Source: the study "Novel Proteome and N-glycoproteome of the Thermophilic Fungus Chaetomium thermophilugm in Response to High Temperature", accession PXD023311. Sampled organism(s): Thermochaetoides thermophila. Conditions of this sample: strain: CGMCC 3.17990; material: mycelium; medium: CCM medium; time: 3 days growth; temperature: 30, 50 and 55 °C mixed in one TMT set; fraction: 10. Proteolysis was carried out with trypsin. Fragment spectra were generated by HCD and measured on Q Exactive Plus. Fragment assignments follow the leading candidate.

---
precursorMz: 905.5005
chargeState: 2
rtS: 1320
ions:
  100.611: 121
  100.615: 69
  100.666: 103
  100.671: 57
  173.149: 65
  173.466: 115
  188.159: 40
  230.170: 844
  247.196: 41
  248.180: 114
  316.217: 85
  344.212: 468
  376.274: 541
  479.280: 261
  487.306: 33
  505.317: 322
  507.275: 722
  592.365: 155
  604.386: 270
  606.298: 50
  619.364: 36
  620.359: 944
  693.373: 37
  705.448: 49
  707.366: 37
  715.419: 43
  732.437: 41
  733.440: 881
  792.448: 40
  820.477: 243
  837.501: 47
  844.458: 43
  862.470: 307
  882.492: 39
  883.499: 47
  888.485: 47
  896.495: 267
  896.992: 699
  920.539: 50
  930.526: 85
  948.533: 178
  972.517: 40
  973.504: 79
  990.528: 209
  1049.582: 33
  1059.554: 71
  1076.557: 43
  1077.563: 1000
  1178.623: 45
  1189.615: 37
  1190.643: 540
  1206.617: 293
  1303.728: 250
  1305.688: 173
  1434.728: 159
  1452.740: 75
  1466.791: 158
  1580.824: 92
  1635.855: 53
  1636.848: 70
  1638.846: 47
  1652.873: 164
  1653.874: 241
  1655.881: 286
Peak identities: 376.274 y1 +K[+229.1629] | 505.317 y2 +E | 604.386 y3 +V | 862.470 y5 +EE | 990.528 y6 +Q | 1190.643 y8 +LS | 1303.728 y9 +L | 1466.791 y10 +Y | 344.212 b1 +[+229.1629]-N | 507.275 b2 +Y | 620.359 b3 +L | 733.440 b4 +L | 820.477 b5 +S | 948.533 b6 +Q | 1206.617 b8 +EE | 1305.688 b9 +V | 1434.728 b10 +E | 487.306 y2-H2O | 715.419 y4-H2O | 844.458 y5-H2O | 972.517 y6-H2O | 973.504 y6-NH3 | 930.526 b6-H2O | 316.217 a1 | 479.280 a2 | 592.365 a3 | 705.448 a4 | 920.539 a6 | 1178.623 a8 | 896.495 precursor-H2O^2 | 896.992 precursor-NH3^2 | 230.170 cleaved tag
Leading candidate: [+229.1629]-NYLLSQEEVEK[+229.1629]
Match probability: 0.99
PTMs: a TMT 6/10/11-plex tag on the N-terminus and a TMT 6/10/11-plex tag on K11
Formula: C75[13C]8H134N16[15N]2O26
Share of listed intensity explained: 74%
Bonds covered: 9 of 10
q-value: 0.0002